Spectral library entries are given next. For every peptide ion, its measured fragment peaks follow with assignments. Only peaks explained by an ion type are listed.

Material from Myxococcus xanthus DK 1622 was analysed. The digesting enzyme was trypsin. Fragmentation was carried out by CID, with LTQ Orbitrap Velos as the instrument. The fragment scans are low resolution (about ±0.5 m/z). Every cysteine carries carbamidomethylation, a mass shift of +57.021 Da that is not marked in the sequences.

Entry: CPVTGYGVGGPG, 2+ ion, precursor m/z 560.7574
173.0 / 279 <y2>,
230.2 / 130 <y3 or a2>,
287.1 / 321 <y4>,
357.2 / 133 <b3>,
386.2 / 111 <y5>,
443.2 / 225 <y6>,
515.2 / 109 <b5>,
551.7 / 748 <prec-H2O++>,
663.3 / 90 <y8>,
678.3 / 253 <b6>,
735.4 / 103 <b7>,
764.4 / 145 <y9>,
834.5 / 778 <b8>,
835.6 / 84 <b8 iso1>,
891.4 / 293 <b9>,
948.5 / 1000 <b10>,
949.5 / 121 <b10 iso1>
How sure: firm

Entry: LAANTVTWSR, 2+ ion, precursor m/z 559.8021
175.0 / 67 <y1>,
185.2 / 52 <b2>,
256.2 / 48 <b3>,
262.1 / 64 <y2>,
370.2 / 40 <b4>,
448.3 / 115 <y3>,
458.9 / 207 <y8-H2O++>,
471.3 / 65 <b5>,
549.3 / 380 <y4>,
550.7 / 1000 <prec-H2O++>,
648.3 / 206 <y5>,
649.4 / 79 <y5 iso1>,
749.5 / 106 <y6>,
846.4 / 48 <y7-NH3>,
863.6 / 129 <y7>,
864.5 / 45 <y7 iso1>,
934.5 / 180 <y8>,
935.6 / 95 <y8 iso1>,
944.5 / 77 <b9>,
945.6 / 54 <b9 iso1>,
1005.6 / 50 <y9>
How sure: firm

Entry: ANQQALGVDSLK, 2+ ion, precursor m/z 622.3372
297.2 / 156 <b3-NH3>,
314.3 / 217 <b3>,
347.2 / 322 <y3>,
425.2 / 166 <b4-NH3>,
442.2 / 265 <b4>,
462.3 / 1000 <y4>,
463.1 / 134 <y4 iso1>,
496.3 / 223 <b5-NH3>,
513.3 / 567 <b5>,
529.8 / 520 <y10++>,
561.4 / 313 <y5>,
608.4 / 148 <b6-H2O>,
613.0 / 782 <prec-H2O++>,
731.5 / 919 <y7>,
732.4 / 227 <y7 iso1>,
754.4 / 289 <a8>,
765.4 / 328 <b8-NH3>,
782.3 / 371 <b8>,
802.5 / 975 <y8>,
803.5 / 287 <y8 iso1>,
897.5 / 145 <b9>,
930.6 / 601 <y9>
How sure: firm

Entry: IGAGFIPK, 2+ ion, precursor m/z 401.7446
171.0 / 262 <b2>,
227.2 / 151 <y2-NH3>,
242.1 / 70 <b3>,
244.1 / 231 <y2>,
357.3 / 118 <y3>,
446.2 / 62 <b5>,
504.3 / 57 <y4>,
531.4 / 67 <a6>,
541.3 / 45 <b6-H2O>,
559.4 / 210 <b6>,
560.4 / 76 <b6 iso1>,
561.4 / 256 <y5>,
562.5 / 53 <y5 iso1>,
632.4 / 744 <y6>,
633.6 / 167 <y6 iso1>,
656.5 / 52 <b7>,
689.4 / 1000 <y7>,
690.4 / 295 <y7 iso1>
How sure: firm

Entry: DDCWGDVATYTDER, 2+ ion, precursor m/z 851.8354
304.3 / 291 <y2>,
419.4 / 123 <y3 or y7-H2O++>,
520.2 / 462 <y4>,
577.2 / 218 <b4>,
683.3 / 553 <y5>,
731.4 / 120 <b6-H2O>,
749.3 / 243 <b6>,
784.4 / 1000 <y6>,
785.4 / 120 <y6 iso1>,
830.3 / 379 <b7-H2O>,
842.8 / 313 <prec-H2O++>,
919.5 / 511 <b8>,
954.5 / 351 <y8>,
1020.5 / 299 <b9>,
1126.6 / 809 <y10>,
1165.4 / 348 <b10-H2O>,
1183.6 / 267 <b10>,
1312.6 / 280 <y11>
How sure: firm

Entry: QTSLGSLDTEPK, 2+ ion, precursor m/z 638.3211
230.1 / 24 <b2>,
413.2 / 43 <b4-NH3>,
470.3 / 44 <b5-NH3>,
474.4 / 96 <y4>,
475.4 / 32 <y4 iso1>,
589.4 / 87 <y5>,
629.5 / 1000 <prec-H2O++>,
702.4 / 81 <y6>,
789.4 / 88 <y7>,
828.5 / 45 <y8-H2O>,
846.5 / 269 <y8>,
847.5 / 116 <y8 iso1>,
886.5 / 31 <b9-NH3>,
959.6 / 28 <y9>,
1014.5 / 39 <b10-H2O>,
1015.6 / 57 <b10-NH3>,
1032.6 / 25 <b10>,
1046.6 / 72 <y10>,
1047.6 / 26 <y10 iso1>
How sure: firm